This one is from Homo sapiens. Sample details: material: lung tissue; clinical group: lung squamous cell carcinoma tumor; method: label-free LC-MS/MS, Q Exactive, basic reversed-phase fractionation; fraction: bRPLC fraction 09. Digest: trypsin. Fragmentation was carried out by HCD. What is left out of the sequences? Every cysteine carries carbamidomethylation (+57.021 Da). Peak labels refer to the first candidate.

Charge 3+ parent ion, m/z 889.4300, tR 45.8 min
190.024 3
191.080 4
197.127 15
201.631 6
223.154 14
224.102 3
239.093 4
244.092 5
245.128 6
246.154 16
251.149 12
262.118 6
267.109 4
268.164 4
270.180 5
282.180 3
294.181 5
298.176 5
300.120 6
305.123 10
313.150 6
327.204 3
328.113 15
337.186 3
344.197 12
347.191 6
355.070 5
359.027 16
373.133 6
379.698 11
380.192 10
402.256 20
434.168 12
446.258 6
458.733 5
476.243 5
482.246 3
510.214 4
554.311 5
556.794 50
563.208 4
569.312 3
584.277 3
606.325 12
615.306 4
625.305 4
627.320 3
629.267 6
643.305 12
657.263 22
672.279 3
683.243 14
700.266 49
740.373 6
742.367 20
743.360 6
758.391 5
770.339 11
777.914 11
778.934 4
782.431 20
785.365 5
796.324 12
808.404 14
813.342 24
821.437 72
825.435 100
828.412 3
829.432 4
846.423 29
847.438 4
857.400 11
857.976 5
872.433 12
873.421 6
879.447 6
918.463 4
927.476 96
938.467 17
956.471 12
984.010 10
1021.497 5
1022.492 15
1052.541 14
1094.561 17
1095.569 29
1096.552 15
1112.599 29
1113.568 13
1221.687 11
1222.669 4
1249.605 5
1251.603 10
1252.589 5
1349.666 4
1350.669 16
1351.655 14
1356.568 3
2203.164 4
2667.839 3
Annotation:
- y3 +ARR, 402.26
- y3^2+, 201.63
- y7, 758.39
- y7^2+, 379.70
- y9^2+ +AS, 458.73
- y11 +PV, 1112.60
- y11^2+, 556.79
- y12^2+ +V, 606.33
- y15^2+ +PFV, 777.91
- y16^2+ +S, 821.44
- y18^2+ +PD, 927.48
- y19^2+ +I, 984.01
- y20^2+ +H, 1052.54
- b1 +(carb)-F, 191.08
- b2 +N, 305.12
- b3 +E, 434.17
- b4 +E, 563.21
- b5 +H, 700.27
- b6 +I, 813.34
- b11, 1356.57
- y7-H2O, 740.37
- y11-H2O, 1094.56
- y11-NH3, 1095.57
- y18-H2O^2+, 918.46
- b5-NH3, 683.24
- b6-NH3, 796.32
- int. VP, 197.13
- int. HI-CO, 223.15
- int. NE, 244.09
- int. PF, 245.13
- int. HI, 251.15
- int. EH, 267.11
- int. PVA, 268.16
- int. PDS, 300.12
- int. PFV, 344.20
- int. NEE, 373.13
- int. EHI, 380.19
- int. PSGDAR, 584.28
- int. PDSPFV, 643.31
Suggested sequence: (carb)-FNEEHIPDSPFVVPVASPSGDARR
Conf.: 0.90
Lower-ranked matches: none in contention
Elemental formula: C117H176N34O38 | Monoisotopic mass: 2665.2885 Da | Backbone bonds with an ion: 14 of 23 | Neutral mass: 2665.268 Da